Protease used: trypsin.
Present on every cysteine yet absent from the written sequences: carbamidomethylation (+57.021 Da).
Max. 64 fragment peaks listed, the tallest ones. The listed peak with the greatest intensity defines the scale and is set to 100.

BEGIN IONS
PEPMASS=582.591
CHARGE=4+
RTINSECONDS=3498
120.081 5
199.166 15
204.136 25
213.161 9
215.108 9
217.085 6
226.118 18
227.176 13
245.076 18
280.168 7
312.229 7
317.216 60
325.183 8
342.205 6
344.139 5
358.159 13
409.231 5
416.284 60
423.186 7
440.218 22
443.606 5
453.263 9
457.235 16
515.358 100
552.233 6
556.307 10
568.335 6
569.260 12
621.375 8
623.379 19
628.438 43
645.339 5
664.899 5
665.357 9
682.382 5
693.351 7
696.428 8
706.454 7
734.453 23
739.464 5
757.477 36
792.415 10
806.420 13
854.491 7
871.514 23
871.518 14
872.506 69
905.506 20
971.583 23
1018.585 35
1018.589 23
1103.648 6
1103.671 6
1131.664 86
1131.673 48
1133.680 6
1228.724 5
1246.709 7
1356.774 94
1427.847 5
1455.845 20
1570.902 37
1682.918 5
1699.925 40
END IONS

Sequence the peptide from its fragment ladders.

Neutral precursor mass: 2326.335 Da, from m/z 582.591 at charge 4+.

y series | from C-terminus | start H2O + H+ (19.018):
y2 204.136: +185.118 = possibly G + K (order not shown)
y3 317.216: +113.080 = L/I
y4 416.284: +99.068 = V
y5 515.358: +99.074 = V
y6 628.438: +113.080 = L/I
y7 757.477: +129.039 = E
y8 872.506: +115.029 = D
y9 971.583: +99.077 = V
Subtract the last y ion from the whole peptide (MH+): 1355.76 = a stretch of undetermined residues

The b ladder begins at 1.007 (a proton) and is read from the N-terminus:
b2 227.176: +226.169 = perhaps L/I + L/I
b 621.375: +394.199 = a stretch of undetermined residues
b 734.453: +113.078 = L/I
b 871.514: +137.061 = H
b 1018.585: +147.071 = F
b 1131.664: +113.079 = L/I
b 1228.724: +97.060 = P
b 1356.774: +128.050 = Q
b 1455.845: +99.071 = V
b 1699.925: +244.080 = possibly D + E, or M(+15.99) + P (order not shown)

Putting the steps together: {226.169}{394.199}LHFLPQVDELVVL{185.118}. This is not a full sequence. Any L could be I.

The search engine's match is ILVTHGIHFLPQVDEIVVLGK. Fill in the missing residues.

The gap of 226.169 is IL, calculated 226.168.
The gap of 394.199 is VTHG, calculated 394.196.
The gap of 185.118 is GK, calculated 185.116.
Peptide mass: 2326.341 Da (calculated).

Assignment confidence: firm
Explained peaks:
imm(F)	120.08
y2+	204.14
int LV	213.16
int PQ	226.12
b2+	227.18
int DE	245.08
int IVV	312.23
y3+	317.22
int EIV	342.21
int DEI	358.16
y4+	416.28
y5+	515.36
int PQVDE	569.26
b6+	621.38
y6+	628.44
b7+	734.45
y7-H2O+	739.46
y7+	757.48
y8-H2O+	854.49
b8+	871.51
y8+	872.51
y9+	971.58
b9+	1018.59
a10+	1103.67
b10+	1131.66
b11+	1228.72
b12+	1356.77
a13+	1427.85
b13+	1455.85
b14+	1570.90
b15-NH3+	1682.92
b15+	1699.93